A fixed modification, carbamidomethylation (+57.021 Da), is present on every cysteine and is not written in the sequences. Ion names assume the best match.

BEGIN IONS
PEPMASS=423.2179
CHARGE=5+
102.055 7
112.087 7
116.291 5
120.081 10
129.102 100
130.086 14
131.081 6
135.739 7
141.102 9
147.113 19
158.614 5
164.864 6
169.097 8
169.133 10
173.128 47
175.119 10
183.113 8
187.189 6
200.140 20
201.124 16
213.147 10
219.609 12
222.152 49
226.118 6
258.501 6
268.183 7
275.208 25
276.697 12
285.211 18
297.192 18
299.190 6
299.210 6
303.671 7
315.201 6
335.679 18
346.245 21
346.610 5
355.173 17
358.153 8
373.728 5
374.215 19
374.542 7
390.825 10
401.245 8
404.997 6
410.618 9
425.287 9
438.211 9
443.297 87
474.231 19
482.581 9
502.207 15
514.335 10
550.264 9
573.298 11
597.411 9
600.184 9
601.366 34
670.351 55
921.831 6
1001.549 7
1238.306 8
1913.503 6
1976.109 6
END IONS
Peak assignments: nothing assigned
Match: unknown
Neutral mass: 2111.053 Da

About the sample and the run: The sample comes from Homo sapiens. The sample: material: cultured cells (cell line). Which instrument? Q Exactive HF.